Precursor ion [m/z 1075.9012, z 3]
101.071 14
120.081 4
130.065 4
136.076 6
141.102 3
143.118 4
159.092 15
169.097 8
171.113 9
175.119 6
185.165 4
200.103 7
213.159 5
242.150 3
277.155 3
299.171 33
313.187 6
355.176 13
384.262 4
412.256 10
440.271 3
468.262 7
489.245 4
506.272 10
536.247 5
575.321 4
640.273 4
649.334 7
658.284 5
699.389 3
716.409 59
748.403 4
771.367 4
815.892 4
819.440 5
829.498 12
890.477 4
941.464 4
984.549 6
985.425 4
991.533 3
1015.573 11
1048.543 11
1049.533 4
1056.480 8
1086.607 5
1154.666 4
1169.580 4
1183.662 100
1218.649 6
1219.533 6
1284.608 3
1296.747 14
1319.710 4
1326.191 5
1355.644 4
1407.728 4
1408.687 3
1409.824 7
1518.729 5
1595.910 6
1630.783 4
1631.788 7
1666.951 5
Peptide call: VAQLYADLDGGFTHAAWLLPAWLPLPSFR
Match probability: 0.99
Could also be: none
Modified residues: none
Molecular formula: C156H225N37O38
Precursor error: +0.2 ppm
Explained intensity: 76%
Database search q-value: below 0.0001
From protein: Lanosterol 14-alpha demethylase (Cyp51a1, Q8K0C4)
Residues: 223-251
Peaks accounted for: 101.07 = immonium Q | 120.08 = immonium F | 136.08 = immonium Y | 141.10 = internal PA-CO | 143.12 = a2 | 159.09 = immonium W | 169.10 = internal PA | 171.11 = b2 | 175.12 = y1 | 200.10 = internal AQ | 242.15 = internal QL | 277.16 = internal LY | 299.17 = b3 | 313.19 = internal AQL | 355.18 = internal PAW | 384.26 = a4 | 412.26 = b4 | 468.26 = internal LPAW | 489.25 = y4-NH3 | 506.27 = y4 | 575.32 = b5 | 699.39 = y6-NH3 | 716.41 = y6 | 771.37 = b15-H2O^2 | 815.89 = b16^2 | 829.50 = y7 | 1015.57 = y8 | 1086.61 = y9 | 1183.66 = y10 | 1296.75 = y11 | 1326.19 = y24^2 | 1407.73 = y25^2 | 1409.82 = y12 | 1595.91 = y13 | 1630.78 = b16 | 1631.79 = b16 13C | 1666.95 = y14
Apparently also in the isolation window: SVC(+57.02)ETVLMDFDALVQAQTGLGTAAVIVM(+15.99)DR (3+, m/z 1076.20): 536.25 = y4 | 649.33 = y5 | 748.40 = y6 | 819.44 = y7 | 890.48 = y8 | 1048.54 = y10 | 1218.65 = y12

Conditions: The material is from Mus musculus. Sample conditions: genotype: wild type; material: kidney; extract: integral membrane fraction (carbonate-extracted); time: adult. Digestion was done with trypsin.